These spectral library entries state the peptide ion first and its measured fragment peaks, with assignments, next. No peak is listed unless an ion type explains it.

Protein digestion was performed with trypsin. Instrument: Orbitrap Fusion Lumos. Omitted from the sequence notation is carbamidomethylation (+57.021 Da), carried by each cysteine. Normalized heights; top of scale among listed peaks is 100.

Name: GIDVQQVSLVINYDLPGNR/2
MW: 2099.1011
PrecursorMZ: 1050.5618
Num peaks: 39
171.1126 18 b(2)+
175.1189 13 y(1)+
187.1073 12 int VS
200.1398 4 int VQ-CO
215.1024 10 int DV
228.1341 13 int VQ
229.1181 6 int ID
257.1249 18 int QQ
269.1240 5 int PGN
286.1405 53 b(3)+
343.1621 11 int DVQ
346.1809 9 y(3)+
356.1945 11 int VQQ
357.2135 16 a(4)+
385.2064 14 b(4)+
426.2100 26 y(4)-NH3+
443.2366 77 y(4)+
471.2191 6 int DVQQ
506.2264 6 int INYD
513.2666 8 b(5)+
539.2955 8 y(5)-NH3+
556.3214 94 y(5)+
624.3027 9 b(6)-NH3+
641.3218 8 b(6)+
671.3468 14 y(6)+
834.4114 13 y(7)+
948.4542 35 y(8)+
1061.5378 61 y(9)+
1160.5997 47 y(10)+
1273.6871 22 y(11)+
1342.7202 6 y(12)-H2O+
1343.7031 7 y(12)-NH3+
1360.7202 100 y(12)+
1459.7920 34 y(13)+
1570.8198 11 y(14)-NH3+
1587.8413 21 y(14)+
1588.8433 27 y(14)+ iso1
1698.8931 8 y(15)-NH3+
1715.9036 15 y(15)+
How sure: 99%